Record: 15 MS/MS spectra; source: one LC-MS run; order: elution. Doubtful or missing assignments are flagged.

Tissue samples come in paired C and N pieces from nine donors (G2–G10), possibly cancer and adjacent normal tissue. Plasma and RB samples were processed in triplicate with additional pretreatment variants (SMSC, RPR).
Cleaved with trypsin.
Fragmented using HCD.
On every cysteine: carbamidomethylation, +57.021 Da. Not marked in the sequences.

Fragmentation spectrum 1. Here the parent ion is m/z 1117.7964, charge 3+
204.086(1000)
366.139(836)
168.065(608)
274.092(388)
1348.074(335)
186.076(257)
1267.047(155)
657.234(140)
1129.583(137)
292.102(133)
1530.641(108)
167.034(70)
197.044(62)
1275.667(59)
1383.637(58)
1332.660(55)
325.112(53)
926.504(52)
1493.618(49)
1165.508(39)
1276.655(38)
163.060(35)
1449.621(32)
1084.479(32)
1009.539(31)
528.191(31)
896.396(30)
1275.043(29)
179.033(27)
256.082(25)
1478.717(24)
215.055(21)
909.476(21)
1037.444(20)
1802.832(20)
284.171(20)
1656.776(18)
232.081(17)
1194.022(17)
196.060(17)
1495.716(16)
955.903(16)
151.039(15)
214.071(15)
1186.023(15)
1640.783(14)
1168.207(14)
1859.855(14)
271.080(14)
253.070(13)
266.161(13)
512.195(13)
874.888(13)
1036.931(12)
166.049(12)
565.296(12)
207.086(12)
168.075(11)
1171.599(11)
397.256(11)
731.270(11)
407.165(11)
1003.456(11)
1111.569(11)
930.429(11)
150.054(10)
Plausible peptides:
1. N[Glycan:HexNAc5Hex6Fuc1NeuAc1]QSSLLHK | 0.90
Molecular formula: C132H219N19O80
Peak identities: y2 284.171, y3 397.256, y2-H2O 266.161, oxonium HexNAc-2H2O 168.065, oxonium HexNAc-H2O 186.076, oxonium HexNAc 204.086, oxonium NeuAc-H2O 274.092, oxonium NeuAc 292.102, oxonium HexHexNAc 366.139, oxonium HexHexNAcFuc 512.195, oxonium Hex2HexNAc 528.191, Y1 2+ 565.296, oxonium HexHexNAcNeuAc 657.234, Y0 926.504, Y1 1129.583, Y1+Fuc 1275.667, Y2 1332.660, Y2+Fuc 1478.717, Y4 1656.776

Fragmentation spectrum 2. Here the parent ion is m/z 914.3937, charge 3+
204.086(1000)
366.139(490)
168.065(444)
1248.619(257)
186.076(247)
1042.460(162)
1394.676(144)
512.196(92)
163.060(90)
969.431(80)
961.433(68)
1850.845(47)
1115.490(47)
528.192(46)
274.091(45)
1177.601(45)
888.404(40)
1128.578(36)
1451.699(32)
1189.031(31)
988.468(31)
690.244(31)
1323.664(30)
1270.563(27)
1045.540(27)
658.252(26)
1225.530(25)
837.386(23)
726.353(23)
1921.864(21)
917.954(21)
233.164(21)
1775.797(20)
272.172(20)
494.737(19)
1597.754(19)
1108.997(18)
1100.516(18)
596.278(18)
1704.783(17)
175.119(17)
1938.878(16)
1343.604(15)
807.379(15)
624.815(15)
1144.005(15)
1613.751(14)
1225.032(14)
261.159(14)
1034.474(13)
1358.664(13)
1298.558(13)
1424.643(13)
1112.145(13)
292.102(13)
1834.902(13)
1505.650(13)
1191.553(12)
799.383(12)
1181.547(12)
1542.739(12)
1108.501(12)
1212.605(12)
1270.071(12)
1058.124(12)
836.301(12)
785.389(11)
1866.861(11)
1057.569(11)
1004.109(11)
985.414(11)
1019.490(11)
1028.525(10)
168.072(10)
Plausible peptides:
1. FLPSN[Glycan:HexNAc3Hex4Fuc1NeuAc1]GSAPR via the M+1 peak | 0.90
Molecular formula: C111H178N18O61
Peak identities: y1 175.119, y2 272.172, y8 785.389, b2 261.159, a2 233.164, oxonium HexNAc-2H2O 168.065, oxonium HexNAc-H2O 186.076, oxonium HexNAc 204.086, oxonium NeuAc-H2O 274.091, oxonium NeuAc 292.102, oxonium HexHexNAc 366.139, oxonium HexHexNAcFuc 512.196, oxonium Hex2HexNAc 528.192, Y1 2+ 624.815, Y2 2+ 726.353, Y2+Fuc 2+ 799.383, Y3 2+ 807.379, Y4 2+ 888.404, Y5 2+ 969.431, Y0 1045.540, Y1 1248.619, Y1+Fuc 1394.676, Y2 1451.699, Y2+Fuc 1597.754, Y3 1613.751, Y4 1775.797

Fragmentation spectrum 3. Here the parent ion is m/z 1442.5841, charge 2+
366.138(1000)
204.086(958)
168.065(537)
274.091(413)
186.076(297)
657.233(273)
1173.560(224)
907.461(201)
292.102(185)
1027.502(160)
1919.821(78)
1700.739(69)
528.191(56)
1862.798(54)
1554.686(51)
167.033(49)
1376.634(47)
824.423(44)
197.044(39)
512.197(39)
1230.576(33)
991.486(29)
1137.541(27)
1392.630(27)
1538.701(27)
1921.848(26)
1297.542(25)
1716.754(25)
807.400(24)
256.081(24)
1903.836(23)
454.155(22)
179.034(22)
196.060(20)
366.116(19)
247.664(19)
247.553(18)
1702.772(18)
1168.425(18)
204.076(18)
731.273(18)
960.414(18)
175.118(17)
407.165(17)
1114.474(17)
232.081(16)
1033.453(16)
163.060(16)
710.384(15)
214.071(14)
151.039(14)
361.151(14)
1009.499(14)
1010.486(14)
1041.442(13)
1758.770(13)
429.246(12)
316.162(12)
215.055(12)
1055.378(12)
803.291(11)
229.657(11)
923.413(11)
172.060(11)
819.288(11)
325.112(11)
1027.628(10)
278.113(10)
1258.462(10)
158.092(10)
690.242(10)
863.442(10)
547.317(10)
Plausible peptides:
1. N[Glycan:HexNAc4Hex5Fuc1NeuAc1]YTLTGR | 0.90
Molecular formula: C114H186N16O69
Peak identities: y1 175.118, y5 547.317, y6 710.384, b2 278.113, y1-NH3 158.092, y3-NH3 316.162, y4-NH3 429.246, b3-H2O 361.151, oxonium HexNAc-2H2O 168.065, oxonium HexNAc-H2O 186.076, oxonium HexNAc 204.086, oxonium NeuAc-H2O 274.091, oxonium NeuAc 292.102, oxonium HexHexNAc 366.138, oxonium HexHexNAcFuc 512.197, oxonium Hex2HexNAc 528.191, oxonium HexHexNAcNeuAc 657.233, Y0 824.423, Y1 1027.502, Y1+Fuc 1173.560, Y2 1230.576, Y2+Fuc 1376.634, Y3 1392.630, Y4 1554.686, Y5 1716.754

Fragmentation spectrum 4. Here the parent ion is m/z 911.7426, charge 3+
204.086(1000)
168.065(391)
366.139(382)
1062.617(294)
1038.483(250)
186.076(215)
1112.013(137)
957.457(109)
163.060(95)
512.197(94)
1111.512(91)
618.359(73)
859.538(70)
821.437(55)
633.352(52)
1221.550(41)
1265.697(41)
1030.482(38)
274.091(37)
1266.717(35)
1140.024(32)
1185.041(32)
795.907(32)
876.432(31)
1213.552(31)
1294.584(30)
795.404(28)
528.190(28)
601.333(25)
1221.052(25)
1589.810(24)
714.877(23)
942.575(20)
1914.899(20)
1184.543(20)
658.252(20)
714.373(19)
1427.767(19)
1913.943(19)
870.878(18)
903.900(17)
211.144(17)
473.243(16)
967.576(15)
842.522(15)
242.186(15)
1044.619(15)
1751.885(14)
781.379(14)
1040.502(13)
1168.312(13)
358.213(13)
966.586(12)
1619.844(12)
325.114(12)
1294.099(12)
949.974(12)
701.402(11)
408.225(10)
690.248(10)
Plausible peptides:
1. LKPLFNK with an N-glycan of about 1874 Da, composition not settled | 0.90
Peak identities: y3 408.225, y5 618.359, b2 242.186, y5-NH3 601.333, oxonium HexNAc-2H2O 168.065, oxonium HexNAc-H2O 186.076, oxonium HexNAc 204.086, oxonium HexHexNAc 366.139, oxonium HexHexNAcFuc 512.197, oxonium Hex2HexNAc 528.190, Y2 2+ 633.352, Y3 2+ 714.373, Y4 2+ 795.404, Y0 859.538, Y5 2+ 876.432, Y1 1062.617, Y2 1265.697, Y3 1427.767, Y4 1589.810, Y5 1751.885, PL internal 211.144, PLF internal 358.213, Y3 2+ iso1 714.877, Y4 2+ iso1 795.907

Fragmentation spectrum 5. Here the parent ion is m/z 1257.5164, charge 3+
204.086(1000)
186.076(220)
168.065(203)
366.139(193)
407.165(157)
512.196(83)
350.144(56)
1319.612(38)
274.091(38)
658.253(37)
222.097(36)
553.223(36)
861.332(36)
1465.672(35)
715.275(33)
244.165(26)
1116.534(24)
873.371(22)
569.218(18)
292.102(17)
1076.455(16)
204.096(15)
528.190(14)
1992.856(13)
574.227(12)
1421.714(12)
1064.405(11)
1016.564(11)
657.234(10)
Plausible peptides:
1. NECGILADPK with an N-glycan of about 2653 Da, composition not settled, taking the precursor as the M+1 isotope peak | 0.90
Peak identities: y2 244.165, b5 574.227, b8 873.371, oxonium HexNAc-2H2O 168.065, oxonium HexNAc-H2O 186.076, oxonium HexNAc 204.086, oxonium NeuAc-H2O 274.091, oxonium NeuAc 292.102, oxonium HexHexNAc 366.139, oxonium HexHexNAcFuc 512.196, oxonium Hex2HexNAc 528.190, oxonium HexHexNAcNeuAc 657.234, Y0 1116.534, Y1 1319.612, Y1+Fuc 1465.672

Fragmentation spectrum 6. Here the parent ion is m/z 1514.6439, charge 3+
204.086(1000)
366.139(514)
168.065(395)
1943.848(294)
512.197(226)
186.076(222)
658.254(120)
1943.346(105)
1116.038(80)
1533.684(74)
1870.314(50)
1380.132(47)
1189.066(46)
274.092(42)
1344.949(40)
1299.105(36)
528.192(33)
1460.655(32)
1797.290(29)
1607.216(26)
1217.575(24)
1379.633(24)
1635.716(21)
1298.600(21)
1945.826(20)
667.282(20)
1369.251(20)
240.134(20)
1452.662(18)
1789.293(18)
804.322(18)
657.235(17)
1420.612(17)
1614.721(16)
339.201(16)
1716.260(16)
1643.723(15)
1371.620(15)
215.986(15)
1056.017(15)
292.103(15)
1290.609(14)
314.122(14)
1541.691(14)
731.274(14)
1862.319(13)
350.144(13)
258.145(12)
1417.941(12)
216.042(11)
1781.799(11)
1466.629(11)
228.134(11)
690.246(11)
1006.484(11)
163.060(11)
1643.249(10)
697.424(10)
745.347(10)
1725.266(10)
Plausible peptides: no confident match

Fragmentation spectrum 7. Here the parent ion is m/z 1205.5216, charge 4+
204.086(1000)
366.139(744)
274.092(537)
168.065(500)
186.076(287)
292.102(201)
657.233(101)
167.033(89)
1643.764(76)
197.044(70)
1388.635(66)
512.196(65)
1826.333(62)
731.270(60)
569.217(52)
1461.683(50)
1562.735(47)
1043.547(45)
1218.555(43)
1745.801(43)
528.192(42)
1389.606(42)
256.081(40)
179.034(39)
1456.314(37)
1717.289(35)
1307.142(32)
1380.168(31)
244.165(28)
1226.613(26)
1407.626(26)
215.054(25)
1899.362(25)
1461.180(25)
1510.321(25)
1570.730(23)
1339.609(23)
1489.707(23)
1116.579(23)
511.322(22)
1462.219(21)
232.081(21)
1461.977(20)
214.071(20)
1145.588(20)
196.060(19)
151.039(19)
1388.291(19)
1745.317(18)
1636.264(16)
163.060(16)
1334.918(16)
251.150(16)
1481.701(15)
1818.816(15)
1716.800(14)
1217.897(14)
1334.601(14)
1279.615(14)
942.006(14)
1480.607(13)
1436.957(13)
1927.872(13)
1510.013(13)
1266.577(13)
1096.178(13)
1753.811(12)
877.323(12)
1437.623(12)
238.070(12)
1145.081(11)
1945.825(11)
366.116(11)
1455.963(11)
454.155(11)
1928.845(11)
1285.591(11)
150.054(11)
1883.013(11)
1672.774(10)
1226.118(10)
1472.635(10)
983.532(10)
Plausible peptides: unknown

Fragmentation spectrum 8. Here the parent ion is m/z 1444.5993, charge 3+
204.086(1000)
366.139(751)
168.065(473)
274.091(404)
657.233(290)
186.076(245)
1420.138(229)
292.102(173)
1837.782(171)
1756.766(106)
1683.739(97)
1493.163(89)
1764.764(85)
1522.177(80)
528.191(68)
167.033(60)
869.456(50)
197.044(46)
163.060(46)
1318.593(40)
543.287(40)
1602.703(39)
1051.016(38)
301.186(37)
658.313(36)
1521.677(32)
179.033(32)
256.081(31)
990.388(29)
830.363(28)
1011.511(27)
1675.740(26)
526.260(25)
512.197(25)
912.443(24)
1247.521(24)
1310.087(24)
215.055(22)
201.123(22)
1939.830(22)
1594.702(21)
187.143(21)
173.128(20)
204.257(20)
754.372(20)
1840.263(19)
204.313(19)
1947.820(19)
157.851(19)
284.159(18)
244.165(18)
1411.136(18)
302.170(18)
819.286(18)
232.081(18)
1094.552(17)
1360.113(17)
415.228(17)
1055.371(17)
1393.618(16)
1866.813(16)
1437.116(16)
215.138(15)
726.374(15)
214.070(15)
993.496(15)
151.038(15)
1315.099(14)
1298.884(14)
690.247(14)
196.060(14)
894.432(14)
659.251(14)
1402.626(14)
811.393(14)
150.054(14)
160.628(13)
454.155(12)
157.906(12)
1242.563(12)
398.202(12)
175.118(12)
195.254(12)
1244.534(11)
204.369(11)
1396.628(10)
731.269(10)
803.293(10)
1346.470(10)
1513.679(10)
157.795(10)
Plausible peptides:
1. TVTISDHGTVTYN[Glycan:HexNAc3Hex4Fuc1NeuAc1]GSICGDDQNGPK via the M+1 peak | 0.90
Molecular formula: C173H276N36O90S
Peak identities: y2 244.165, y3 301.186, y4 415.228, y5 543.287, y6 658.313, y8 830.363, y9 990.388, y12 1247.521, b2 201.123, b3 302.170, b7 754.372, b8 811.393, b9 912.443, b10 1011.511, y4-NH3 398.202, y5-NH3 526.260, b3-H2O 284.159, b9-H2O 894.432, b10-H2O 993.496, b11-H2O 1094.552, a2 173.128, a7 726.374, oxonium HexNAc-2H2O 168.065, oxonium HexNAc-H2O 186.076, oxonium HexNAc 204.086, oxonium NeuAc-H2O 274.091, oxonium NeuAc 292.102, oxonium HexHexNAc 366.139, oxonium HexHexNAcFuc 512.197, oxonium Hex2HexNAc 528.191, oxonium HexHexNAcNeuAc 657.233, Y0 2+ 1318.593, Y1 2+ 1420.138, Y1+Fuc 2+ 1493.163, Y2 2+ 1521.677, Y2+Fuc 2+ 1594.702, Y3 2+ 1602.703, Y4 2+ 1683.739, Y5 2+ 1764.764, TI-CO internal 187.143, TI internal 215.138, Y2 2+ iso1 1522.177

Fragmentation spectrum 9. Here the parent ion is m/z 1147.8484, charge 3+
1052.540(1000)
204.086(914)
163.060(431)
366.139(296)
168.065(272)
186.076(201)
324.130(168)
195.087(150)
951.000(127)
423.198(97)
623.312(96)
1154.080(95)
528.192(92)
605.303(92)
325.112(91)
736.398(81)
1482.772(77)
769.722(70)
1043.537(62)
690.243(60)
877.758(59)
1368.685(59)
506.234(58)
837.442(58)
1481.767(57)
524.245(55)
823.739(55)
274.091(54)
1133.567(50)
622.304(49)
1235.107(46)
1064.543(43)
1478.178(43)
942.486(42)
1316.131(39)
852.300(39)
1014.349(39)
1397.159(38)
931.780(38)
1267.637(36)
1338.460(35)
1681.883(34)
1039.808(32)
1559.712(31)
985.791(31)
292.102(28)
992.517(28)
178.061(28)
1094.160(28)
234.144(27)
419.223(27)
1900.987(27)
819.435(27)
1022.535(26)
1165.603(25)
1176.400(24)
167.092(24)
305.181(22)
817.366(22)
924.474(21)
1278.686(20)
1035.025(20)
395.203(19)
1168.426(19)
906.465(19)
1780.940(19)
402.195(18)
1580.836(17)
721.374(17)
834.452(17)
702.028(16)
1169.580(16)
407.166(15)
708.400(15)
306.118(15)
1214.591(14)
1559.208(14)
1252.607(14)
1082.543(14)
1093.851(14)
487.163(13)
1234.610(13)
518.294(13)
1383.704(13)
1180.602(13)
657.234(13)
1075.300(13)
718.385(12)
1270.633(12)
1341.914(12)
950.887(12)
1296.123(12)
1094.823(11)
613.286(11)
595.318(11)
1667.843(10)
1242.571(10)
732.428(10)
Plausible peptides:
1. GHEVTVLTSSASTLVNASK, glycosylated (about 1541 Da of glycan, composition uncertain) | 0.90
Peak identities: y2 234.144, y3 305.181, y4 419.223, y5 518.294, y7 732.428, y12 1165.603, y13 1278.686, b2 195.087, b3 324.130, b4 423.198, b5 524.245, b6 623.312, b7 736.398, b8 837.442, b9 924.474, b11 1082.543, b12 1169.580, b13 1270.633, b14 1383.704, b15 1482.772, b17 1667.843, y4-NH3 402.195, b3-H2O 306.118, b5-H2O 506.234, b6-H2O 605.303, b7-H2O 718.385, b8-H2O 819.435, b9-H2O 906.465, b13-H2O 1252.607, a2 167.092, a4 395.203, a6 595.318, a7 708.400, oxonium HexNAc-2H2O 168.065, oxonium HexNAc-H2O 186.076, oxonium HexNAc 204.086, oxonium HexHexNAc 366.139, oxonium Hex2HexNAc 528.192, Y1 3+ 702.028, Y2 3+ 769.722, Y3 3+ 823.739, Y4 3+ 877.758, Y5 3+ 931.780, Y0 2+ 951.000, Y1 2+ 1052.540, Y2 2+ 1154.080, Y3 2+ 1235.107, Y4 2+ 1316.131, Y5 2+ 1397.159, Y0 1900.987

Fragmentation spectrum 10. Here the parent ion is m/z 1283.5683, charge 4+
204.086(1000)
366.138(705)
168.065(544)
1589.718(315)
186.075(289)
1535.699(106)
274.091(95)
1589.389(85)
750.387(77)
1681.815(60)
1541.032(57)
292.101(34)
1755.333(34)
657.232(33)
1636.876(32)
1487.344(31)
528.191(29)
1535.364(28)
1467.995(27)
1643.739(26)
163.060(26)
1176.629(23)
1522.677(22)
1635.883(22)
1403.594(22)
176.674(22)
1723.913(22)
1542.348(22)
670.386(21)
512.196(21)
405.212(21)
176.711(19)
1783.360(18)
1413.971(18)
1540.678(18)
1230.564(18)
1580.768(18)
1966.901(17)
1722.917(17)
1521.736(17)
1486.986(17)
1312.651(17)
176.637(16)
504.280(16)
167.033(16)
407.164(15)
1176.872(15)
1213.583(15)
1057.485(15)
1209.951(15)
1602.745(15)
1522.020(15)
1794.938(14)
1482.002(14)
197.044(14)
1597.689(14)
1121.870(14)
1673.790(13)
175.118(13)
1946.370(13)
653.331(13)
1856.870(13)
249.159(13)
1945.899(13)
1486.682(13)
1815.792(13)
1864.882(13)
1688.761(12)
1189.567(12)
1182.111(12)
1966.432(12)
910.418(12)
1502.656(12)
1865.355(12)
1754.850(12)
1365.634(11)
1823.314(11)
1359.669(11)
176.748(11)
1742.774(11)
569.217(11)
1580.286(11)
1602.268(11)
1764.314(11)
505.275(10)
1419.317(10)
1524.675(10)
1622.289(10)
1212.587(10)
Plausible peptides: no reliable match

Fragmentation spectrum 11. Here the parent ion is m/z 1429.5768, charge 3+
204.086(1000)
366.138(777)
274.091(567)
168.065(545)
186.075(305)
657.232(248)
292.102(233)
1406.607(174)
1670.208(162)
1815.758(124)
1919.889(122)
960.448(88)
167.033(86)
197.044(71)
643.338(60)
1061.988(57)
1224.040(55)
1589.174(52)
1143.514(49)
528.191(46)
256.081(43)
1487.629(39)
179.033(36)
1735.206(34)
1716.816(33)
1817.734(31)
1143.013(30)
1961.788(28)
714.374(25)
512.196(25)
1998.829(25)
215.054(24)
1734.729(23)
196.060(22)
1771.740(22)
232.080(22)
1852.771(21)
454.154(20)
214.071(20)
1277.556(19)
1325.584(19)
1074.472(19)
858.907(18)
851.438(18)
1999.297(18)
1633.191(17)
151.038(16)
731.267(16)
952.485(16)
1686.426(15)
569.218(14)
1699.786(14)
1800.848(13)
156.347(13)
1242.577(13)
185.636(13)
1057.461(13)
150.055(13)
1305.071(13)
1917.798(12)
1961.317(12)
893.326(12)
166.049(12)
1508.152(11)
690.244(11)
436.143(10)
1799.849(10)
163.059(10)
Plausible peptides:
1. SFMVNWTHAPGNVEK plus an N-glycan near 2570 Da; its composition is open | 0.90
Peak identities: y6 643.338, y7 714.374, y8 851.438, y9 952.485, b9 1074.472, b9-NH3 1057.461, b12-NH3 1325.584, oxonium HexNAc-2H2O 168.065, oxonium HexNAc-H2O 186.075, oxonium HexNAc 204.086, oxonium NeuAc-H2O 274.091, oxonium NeuAc 292.102, oxonium HexHexNAc 366.138, oxonium Hex2HexNAc 528.191, oxonium HexHexNAcNeuAc 657.232, Y0 2+ 858.907, Y1 2+ 960.448, Y2 2+ 1061.988, Y3 2+ 1143.013, Y4 2+ 1224.040, Y5 2+ 1305.071, Y0 1716.816, Y1 1919.889, Y3 2+ iso1 1143.514

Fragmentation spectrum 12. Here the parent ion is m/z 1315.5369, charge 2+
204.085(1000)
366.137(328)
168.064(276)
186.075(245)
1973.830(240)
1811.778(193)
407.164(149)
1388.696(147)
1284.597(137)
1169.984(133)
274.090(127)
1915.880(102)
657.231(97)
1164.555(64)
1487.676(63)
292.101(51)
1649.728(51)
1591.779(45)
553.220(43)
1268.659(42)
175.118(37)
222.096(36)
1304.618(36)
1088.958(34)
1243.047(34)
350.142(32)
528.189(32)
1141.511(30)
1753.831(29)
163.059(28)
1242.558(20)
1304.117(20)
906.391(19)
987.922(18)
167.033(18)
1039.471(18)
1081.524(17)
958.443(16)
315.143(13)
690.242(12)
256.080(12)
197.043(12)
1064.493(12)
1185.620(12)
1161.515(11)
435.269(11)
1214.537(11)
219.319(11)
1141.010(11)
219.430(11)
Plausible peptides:
1. WQMN[Glycan:HexNAc3Hex4NeuAc1]FTVR | 0.90
Molecular formula: C108H168N18O55S
Peak identities: y1 175.118, b2 315.143, oxonium HexNAc-2H2O 168.064, oxonium HexNAc-H2O 186.075, oxonium HexNAc 204.085, oxonium NeuAc-H2O 274.090, oxonium NeuAc 292.101, oxonium HexHexNAc 366.137, oxonium Hex2HexNAc 528.189, oxonium HexHexNAcNeuAc 657.231, Y4 2+ 906.391, Y0 1081.524, Y1 1284.597, Y2 1487.676, Y3 1649.728, Y4 1811.778, Y5 1973.830

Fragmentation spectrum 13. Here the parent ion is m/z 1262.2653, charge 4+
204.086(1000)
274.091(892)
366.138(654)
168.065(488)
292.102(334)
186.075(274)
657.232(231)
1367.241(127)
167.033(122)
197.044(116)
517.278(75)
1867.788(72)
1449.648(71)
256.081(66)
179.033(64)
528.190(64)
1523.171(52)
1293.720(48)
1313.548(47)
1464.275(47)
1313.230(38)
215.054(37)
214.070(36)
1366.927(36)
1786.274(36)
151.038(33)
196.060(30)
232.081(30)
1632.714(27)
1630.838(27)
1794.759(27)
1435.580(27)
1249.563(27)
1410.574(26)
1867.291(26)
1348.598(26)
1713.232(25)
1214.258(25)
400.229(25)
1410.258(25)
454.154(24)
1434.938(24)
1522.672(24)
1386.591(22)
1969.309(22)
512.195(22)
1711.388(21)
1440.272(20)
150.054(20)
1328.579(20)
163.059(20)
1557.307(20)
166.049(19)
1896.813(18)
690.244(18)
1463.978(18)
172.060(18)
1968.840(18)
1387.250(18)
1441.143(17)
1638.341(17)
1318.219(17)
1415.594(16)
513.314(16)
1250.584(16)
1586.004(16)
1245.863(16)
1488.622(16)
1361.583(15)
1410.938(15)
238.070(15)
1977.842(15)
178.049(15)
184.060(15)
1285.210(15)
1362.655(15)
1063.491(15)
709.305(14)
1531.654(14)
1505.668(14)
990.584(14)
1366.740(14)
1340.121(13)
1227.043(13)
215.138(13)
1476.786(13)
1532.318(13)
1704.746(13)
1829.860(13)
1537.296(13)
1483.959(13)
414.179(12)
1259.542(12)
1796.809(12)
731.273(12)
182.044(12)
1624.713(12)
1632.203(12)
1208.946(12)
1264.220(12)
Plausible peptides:
1. ELPGVCN[Glycan:HexNAc4Hex5Fuc1NeuAc2]ETMMALWEECKPCLK | 0.90
Molecular formula: C204H329N35O101S5
Peak identities: y4 517.278, y8 1063.491, y9 1249.563, y10 1362.655, y14 1796.809, y20 2+ 1227.043, b14 1632.714, a2 215.138, oxonium HexNAc-2H2O 168.065, oxonium HexNAc-H2O 186.075, oxonium HexNAc 204.086, oxonium NeuAc-H2O 274.091, oxonium NeuAc 292.102, oxonium HexHexNAc 366.138, oxonium HexHexNAcFuc 512.195, oxonium Hex2HexNAc 528.190, oxonium HexHexNAcNeuAc 657.232, Y1 2+ 1449.648, Y1+Fuc 2+ 1522.672, Y3 2+ 1632.203, Y4 2+ 1713.232, PGVC internal 414.179, Y1+Fuc 2+ iso1 1523.171

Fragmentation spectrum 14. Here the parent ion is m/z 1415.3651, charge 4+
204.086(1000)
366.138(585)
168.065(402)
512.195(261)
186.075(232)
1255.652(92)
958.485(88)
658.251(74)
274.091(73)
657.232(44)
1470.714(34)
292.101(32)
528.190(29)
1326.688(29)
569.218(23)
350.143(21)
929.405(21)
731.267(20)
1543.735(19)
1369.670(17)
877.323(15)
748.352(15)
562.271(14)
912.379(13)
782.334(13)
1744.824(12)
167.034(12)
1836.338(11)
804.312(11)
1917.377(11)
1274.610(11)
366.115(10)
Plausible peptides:
1. NPNNDQVFPNGTLAPSIPIWGGSWR with an N-glycan of about 2920 Da, composition not settled, taking the precursor as the M+1 isotope peak | 0.90
Peak identities: y5 562.271, y6 748.352, y8 958.485, y11 1255.652, y12 1326.688, b7 782.334, b8 929.405, b8-NH3 912.379, oxonium HexNAc-2H2O 168.065, oxonium HexNAc-H2O 186.075, oxonium HexNAc 204.086, oxonium NeuAc-H2O 274.091, oxonium NeuAc 292.101, oxonium HexHexNAc 366.138, oxonium HexHexNAcFuc 512.195, oxonium Hex2HexNAc 528.190, oxonium HexHexNAcNeuAc 657.232, Y1 2+ 1470.714, Y1+Fuc 2+ 1543.735

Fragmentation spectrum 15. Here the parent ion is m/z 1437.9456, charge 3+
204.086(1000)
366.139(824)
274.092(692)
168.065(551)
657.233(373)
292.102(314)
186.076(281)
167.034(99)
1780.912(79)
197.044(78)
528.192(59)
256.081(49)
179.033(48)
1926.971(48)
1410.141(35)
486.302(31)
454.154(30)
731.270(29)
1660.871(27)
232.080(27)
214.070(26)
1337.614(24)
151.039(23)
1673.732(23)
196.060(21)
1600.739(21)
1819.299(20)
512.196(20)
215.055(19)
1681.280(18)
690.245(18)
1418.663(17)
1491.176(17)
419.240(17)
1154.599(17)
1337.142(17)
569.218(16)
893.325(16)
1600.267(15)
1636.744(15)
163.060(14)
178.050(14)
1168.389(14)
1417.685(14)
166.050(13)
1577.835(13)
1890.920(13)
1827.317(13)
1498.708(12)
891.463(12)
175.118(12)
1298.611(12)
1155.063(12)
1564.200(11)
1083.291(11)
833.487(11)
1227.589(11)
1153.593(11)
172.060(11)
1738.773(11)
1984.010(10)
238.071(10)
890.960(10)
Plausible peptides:
1. MIENGSLSFLPTLR plus an N-glycan near 2733 Da; its composition is open, taking the precursor as the M+1 isotope peak | 0.90
Peak identities: y1 175.118, y4 486.302, y7 833.487, oxonium HexNAc-2H2O 168.065, oxonium HexNAc-H2O 186.076, oxonium HexNAc 204.086, oxonium NeuAc-H2O 274.092, oxonium NeuAc 292.102, oxonium HexHexNAc 366.139, oxonium HexHexNAcFuc 512.196, oxonium Hex2HexNAc 528.192, oxonium HexHexNAcNeuAc 657.233, Y1 2+ 890.960, Y0 1577.835, Y1 1780.912, Y1+Fuc 1926.971, Y2 1984.010, Y1 2+ iso1 891.463